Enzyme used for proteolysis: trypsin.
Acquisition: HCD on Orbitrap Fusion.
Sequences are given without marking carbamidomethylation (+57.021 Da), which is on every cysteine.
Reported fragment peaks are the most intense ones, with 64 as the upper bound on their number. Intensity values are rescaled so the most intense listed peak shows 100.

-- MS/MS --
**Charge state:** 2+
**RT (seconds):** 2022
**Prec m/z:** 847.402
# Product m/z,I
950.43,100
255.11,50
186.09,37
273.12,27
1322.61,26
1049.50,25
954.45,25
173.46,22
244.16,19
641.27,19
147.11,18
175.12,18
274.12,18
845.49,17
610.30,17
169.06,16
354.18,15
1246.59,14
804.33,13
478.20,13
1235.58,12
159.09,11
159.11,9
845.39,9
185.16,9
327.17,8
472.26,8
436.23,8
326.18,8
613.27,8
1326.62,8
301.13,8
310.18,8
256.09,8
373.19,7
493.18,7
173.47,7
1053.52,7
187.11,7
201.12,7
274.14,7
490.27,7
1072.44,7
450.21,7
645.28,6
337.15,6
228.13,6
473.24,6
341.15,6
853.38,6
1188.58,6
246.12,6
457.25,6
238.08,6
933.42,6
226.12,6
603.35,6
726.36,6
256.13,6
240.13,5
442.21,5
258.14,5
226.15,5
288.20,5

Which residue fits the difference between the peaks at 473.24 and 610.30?
Peak-to-peak difference 137.06; matches histidine (H), residue mass 137.06.

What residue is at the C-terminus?
K = lysine.

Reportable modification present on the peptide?
No modifications to list.

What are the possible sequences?
GQSVSWVPNEHYYK
Reliability: 99%

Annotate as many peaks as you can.
950.43: y7+
255.11: b3-H2O+
186.09: b2+
273.12: b3+
1322.61: y10+
1049.50: y8+
641.27: int PNEHY
147.11: y1+
274.12: int SW
610.30: y4+
169.06: b2-NH3+
354.18: b4-H2O+
804.33: int PNEHYY
478.20: int PNEH
1235.58: y9+
159.09: imm(W)
159.11: int SV-CO
301.13: int HY
310.18: y2+
256.09: b3-NH3+
373.19: int VSW
187.11: int SV
274.14: int SVS
473.24: y3+
341.15: int PNE
853.38: y6+
246.12: int SW-CO
726.36: b7-H2O+
256.13: int SVS-H2O

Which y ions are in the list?
y1, y2, y3, y4, y6, y7, y8, y9 and y10.

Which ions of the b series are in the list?
b2 and b3.

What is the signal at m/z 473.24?
The peak at m/z 473.24 is y3+: the last 3 residues (YYK), charge 1+.